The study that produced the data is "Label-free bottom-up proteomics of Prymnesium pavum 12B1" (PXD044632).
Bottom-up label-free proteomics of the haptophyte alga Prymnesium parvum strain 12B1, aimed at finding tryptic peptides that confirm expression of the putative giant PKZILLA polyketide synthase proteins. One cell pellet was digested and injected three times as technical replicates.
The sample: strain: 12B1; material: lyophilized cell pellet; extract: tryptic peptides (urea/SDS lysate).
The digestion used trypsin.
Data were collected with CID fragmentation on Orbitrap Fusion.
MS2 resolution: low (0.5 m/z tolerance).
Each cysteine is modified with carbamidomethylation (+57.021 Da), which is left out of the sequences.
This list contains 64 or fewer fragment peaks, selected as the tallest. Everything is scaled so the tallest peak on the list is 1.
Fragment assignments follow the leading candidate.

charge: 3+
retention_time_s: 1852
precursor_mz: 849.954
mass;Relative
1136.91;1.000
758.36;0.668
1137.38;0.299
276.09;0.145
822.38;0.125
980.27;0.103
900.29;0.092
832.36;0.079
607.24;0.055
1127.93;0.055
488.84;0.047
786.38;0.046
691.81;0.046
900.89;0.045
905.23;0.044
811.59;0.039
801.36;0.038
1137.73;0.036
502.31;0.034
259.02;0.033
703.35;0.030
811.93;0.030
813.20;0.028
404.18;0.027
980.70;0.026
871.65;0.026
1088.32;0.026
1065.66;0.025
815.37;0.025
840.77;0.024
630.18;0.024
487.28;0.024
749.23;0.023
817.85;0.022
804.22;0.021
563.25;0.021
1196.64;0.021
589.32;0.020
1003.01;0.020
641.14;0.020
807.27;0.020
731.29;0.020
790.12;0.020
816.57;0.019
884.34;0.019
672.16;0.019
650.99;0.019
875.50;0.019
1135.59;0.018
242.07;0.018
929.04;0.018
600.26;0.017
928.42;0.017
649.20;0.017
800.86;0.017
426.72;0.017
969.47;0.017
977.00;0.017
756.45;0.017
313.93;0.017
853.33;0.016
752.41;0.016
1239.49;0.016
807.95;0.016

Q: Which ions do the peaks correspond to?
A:
  641.14 y10²⁺
  691.81 y11²⁺ +T
  822.38 y13²⁺ +CT
  980.27 y16²⁺ +CGV
  1088.32 y18²⁺ +ES
  1136.91 y19²⁺ +P
  758.36 y19³⁺
  276.09 b2 +DC
  502.31 b4 +PE
  589.32 b5 +S
  749.23 b6 +C
  905.23 b8 +GV
  404.18 y3-NH3
  1127.93 y19-H2O²⁺
  900.29 y15²⁺ or y7-NH3

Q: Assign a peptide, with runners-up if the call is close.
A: DCPESCGVCTTGCM[Oxidation]DHDENCK
P(correct): 99%

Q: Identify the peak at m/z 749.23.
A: m/z 749.23 corresponds to b6, i.e. the first 6 residues (DCPESC), charge 1+.

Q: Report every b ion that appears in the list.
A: b2, b4, b5, b6 and b8.